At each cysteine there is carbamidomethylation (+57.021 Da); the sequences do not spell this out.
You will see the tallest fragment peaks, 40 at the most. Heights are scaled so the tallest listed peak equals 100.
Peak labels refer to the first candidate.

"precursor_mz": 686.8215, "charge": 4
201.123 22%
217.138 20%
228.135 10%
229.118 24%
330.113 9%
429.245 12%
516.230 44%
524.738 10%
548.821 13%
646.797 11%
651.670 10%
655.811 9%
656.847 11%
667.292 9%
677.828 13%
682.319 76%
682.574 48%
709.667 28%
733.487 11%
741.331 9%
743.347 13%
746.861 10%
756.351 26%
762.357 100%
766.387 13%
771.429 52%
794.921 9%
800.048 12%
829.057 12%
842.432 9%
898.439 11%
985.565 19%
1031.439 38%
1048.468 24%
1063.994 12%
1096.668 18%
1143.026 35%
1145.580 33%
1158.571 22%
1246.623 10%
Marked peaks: y4 = 429.245; y6 +WR = 771.429; y8 +TI = 985.565; y9 +C = 1145.580; y10 +T = 1246.623; y14²⁺ = 898.439; y17²⁺ +SED = 1063.994; y17³⁺ = 709.667; y18³⁺ +T = 743.347; y19²⁺ +G = 1143.026; y19³⁺ = 762.357; y20³⁺ +L = 800.048; y21³⁺ +S = 829.057; b3-NH3 = 330.113; b12-H2O²⁺ = 667.292; p-H2O⁴⁺ = 682.319; p-NH3⁴⁺ = 682.574; int SL = 201.123
Call: QMSLGTSEDHQHFTCTIWRPQGK
How sure: 0.99
Competing matches: none close
PTMs: only the fixed ones
Formula: C117H178N36O37S2
Monoisotopic mass: 2743.2595 Da
Intensity explained: 58%
Bonds covered: 11 of 22
Taxon: Homo sapiens
Measured neutral mass: 2743.257 Da
Residues the ladder does not order: Q1-M2, S7-D9, H10-F13, T16-I17, W18-R19, P20-K23

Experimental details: The sample derives from Homo sapiens. The sample: strain: HCA2-hTert; material: primary fibroblasts; genotype: ATG7 knockout; treatment: heavy SILAC labeling (13C6 Arg, 13C6 Lys); time: 4 days of labeling; medium: SILAC MEM with 15% dialyzed FBS; setting: confluent quiescent culture. The peptide ions were fragmented by HCD.